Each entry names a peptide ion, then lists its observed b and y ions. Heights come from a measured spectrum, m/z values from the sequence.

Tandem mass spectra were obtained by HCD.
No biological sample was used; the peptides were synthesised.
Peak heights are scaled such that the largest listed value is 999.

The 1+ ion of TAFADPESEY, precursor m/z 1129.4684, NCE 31
- mass=173.092, height=160 [b2]
- mass=182.081, height=70 [y1]
- mass=311.124, height=20 [y2]
- mass=320.160, height=250 [b3]
- mass=391.198, height=80 [b4]
- mass=398.156, height=120 [y3]
- mass=506.225, height=170 [b5]
- mass=527.198, height=30 [y4]
- mass=603.277, height=20 [b6]
- mass=624.251, height=999 [y5]
- mass=732.320, height=60 [b7]
- mass=739.278, height=60 [y6]
- mass=819.352, height=50 [b8]
- mass=948.395, height=20 [b9]
- mass=957.384, height=10 [y8]

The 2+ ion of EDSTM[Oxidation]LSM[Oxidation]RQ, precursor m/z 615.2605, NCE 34
- mass=147.076, height=90 [y1]
- mass=245.077, height=210 [b2]
- mass=303.178, height=220 [y2]
- mass=332.109, height=50 [b3]
- mass=399.186, height=90 [y6 2+]
- mass=449.710, height=80 [y7 2+]
- mass=450.213, height=230 [y3]
- mass=493.226, height=20 [y8 2+]
- mass=537.245, height=999 [y4]
- mass=580.192, height=20 [b5]
- mass=650.329, height=669 [y5]
- mass=797.364, height=220 [y6]
- mass=898.412, height=80 [y7]
- mass=985.444, height=60 [y8]

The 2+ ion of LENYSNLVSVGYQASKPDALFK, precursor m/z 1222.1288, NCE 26
- mass=478.302, height=222 [y4]
- mass=690.382, height=555 [y6]
- mass=818.477, height=111 [y7]
- mass=834.399, height=222 [b7]
- mass=905.509, height=222 [y8]
- mass=933.468, height=333 [b8]
- mass=976.546, height=111 [y9]
- mass=1044.044, height=222 [y19 2+]
- mass=1101.066, height=222 [y20 2+]
- mass=1267.668, height=111 [y11]
- mass=1324.690, height=777 [y12]
- mass=1423.758, height=111 [y13]
- mass=1510.790, height=999 [y14]
- mass=1609.858, height=222 [y15]

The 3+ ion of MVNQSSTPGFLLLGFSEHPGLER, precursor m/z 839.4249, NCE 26
- mass=175.119, height=59 [y1]
- mass=231.116, height=98 [b2]
- mass=345.159, height=118 [b3]
- mass=473.218, height=39 [b4]
- mass=560.250, height=39 [b5]
- mass=564.775, height=39 [y10 2+]
- mass=571.320, height=176 [y5]
- mass=621.317, height=39 [y11 2+]
- mass=677.859, height=39 [y12 2+]
- mass=734.401, height=39 [y13 2+]
- mass=807.936, height=59 [y14 2+]
- mass=884.973, height=999 [y16 2+]
- mass=935.497, height=294 [y17 2+]
- mass=979.013, height=431 [y18 2+]
- mass=1022.529, height=940 [y19 2+]
- mass=1071.522, height=39 [y9]
- mass=1086.558, height=274 [y20 2+]
- mass=1128.543, height=255 [y10]
- mass=1143.579, height=353 [y21 2+]
- mass=1241.627, height=59 [y11]
- mass=1467.795, height=59 [y13]

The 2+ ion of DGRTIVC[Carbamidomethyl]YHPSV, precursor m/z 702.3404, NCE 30
- mass=205.118, height=110 [y2]
- mass=302.171, height=999 [y3]
- mass=329.157, height=40 [b3]
- mass=401.697, height=50 [b7 2+]
- mass=430.204, height=10 [b4]
- mass=439.230, height=60 [y4]
- mass=483.229, height=20 [b8 2+]
- mass=538.266, height=160 [y9 2+]
- mass=543.289, height=30 [b5]
- mass=551.759, height=380 [b9 2+]
- mass=600.285, height=50 [b10 2+]
- mass=602.293, height=10 [y5]
- mass=642.357, height=90 [b6]
- mass=643.801, height=150 [b11 2+]
- mass=644.827, height=210 [y11 2+]
- mass=762.324, height=50 [y6]
- mass=802.388, height=110 [b7]
- mass=861.392, height=30 [y7]
- mass=965.451, height=390 [b8]
- mass=974.476, height=10 [y8]
- mass=1075.524, height=90 [y9]
- mass=1102.510, height=779 [b9]

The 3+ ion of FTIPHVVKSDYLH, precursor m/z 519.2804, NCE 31
- mass=156.077, height=549 [y1]
- mass=249.123, height=200 [b2]
- mass=269.161, height=50 [y2]
- mass=348.197, height=30 [b6 2+]
- mass=381.693, height=20 [y6 2+]
- mass=432.224, height=50 [y3]
- mass=480.761, height=20 [y8 2+]
- mass=547.251, height=10 [y4]
- mass=549.291, height=230 [y9 2+]
- mass=596.319, height=10 [b5]
- mass=597.817, height=999 [y10 2+]
- mass=634.283, height=70 [y5]
- mass=654.359, height=210 [y11 2+]
- mass=695.388, height=10 [b6]
- mass=704.883, height=130 [y12 2+]
- mass=762.378, height=60 [y6]
- mass=861.446, height=130 [y7]
- mass=960.515, height=120 [y8]
- mass=1097.574, height=30 [y9]
- mass=1194.627, height=30 [y10]

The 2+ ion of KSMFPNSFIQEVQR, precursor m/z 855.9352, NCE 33
- mass=175.119, height=90 [y1]
- mass=216.134, height=60 [b2]
- mass=303.178, height=30 [y2]
- mass=402.246, height=50 [y3]
- mass=494.243, height=130 [b4]
- mass=531.289, height=30 [y4]
- mass=609.317, height=90 [y10 2+]
- mass=659.347, height=90 [y5]
- mass=682.852, height=50 [y11 2+]
- mass=772.431, height=80 [y6]
- mass=792.371, height=20 [b7]
- mass=919.500, height=70 [y7]
- mass=1006.532, height=100 [y8]
- mass=1120.575, height=90 [y9]
- mass=1217.627, height=999 [y10]
- mass=1364.696, height=150 [y11]
- mass=1495.736, height=80 [y12]
- mass=1582.768, height=130 [y13]